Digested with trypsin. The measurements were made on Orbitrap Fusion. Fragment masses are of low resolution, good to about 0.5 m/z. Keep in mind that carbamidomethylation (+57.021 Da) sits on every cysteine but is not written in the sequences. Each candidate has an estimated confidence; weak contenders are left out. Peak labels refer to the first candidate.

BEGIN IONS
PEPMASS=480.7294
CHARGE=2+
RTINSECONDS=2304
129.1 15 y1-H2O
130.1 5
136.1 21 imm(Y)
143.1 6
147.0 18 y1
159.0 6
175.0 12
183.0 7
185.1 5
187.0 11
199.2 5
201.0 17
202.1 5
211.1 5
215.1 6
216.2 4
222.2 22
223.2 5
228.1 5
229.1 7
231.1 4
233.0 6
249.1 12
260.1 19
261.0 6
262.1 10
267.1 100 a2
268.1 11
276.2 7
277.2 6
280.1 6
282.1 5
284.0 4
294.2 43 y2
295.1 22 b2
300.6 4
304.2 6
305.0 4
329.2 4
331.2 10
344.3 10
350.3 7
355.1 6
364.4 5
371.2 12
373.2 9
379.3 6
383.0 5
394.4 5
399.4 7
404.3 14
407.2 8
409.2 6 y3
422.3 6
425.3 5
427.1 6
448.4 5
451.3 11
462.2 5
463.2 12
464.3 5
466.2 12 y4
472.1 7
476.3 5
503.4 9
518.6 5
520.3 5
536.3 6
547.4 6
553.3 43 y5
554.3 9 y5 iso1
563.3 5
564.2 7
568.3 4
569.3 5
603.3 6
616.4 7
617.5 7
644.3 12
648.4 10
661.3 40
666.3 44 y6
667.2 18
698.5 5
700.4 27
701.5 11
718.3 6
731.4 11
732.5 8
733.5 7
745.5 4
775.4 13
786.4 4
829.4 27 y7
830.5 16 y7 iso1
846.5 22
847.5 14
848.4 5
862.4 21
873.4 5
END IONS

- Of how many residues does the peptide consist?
  Length: 8 residues.

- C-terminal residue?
  K (lysine).

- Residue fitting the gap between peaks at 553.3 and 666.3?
  The separation is 113.0, consistent with leucine or isoleucine (L/I) at residue mass 113.1.

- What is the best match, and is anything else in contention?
    MYLSGDFK	99%

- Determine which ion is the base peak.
  Peak m/z 267.1 -> a2: the first 2 residues (MY), charge 1+, minus CO.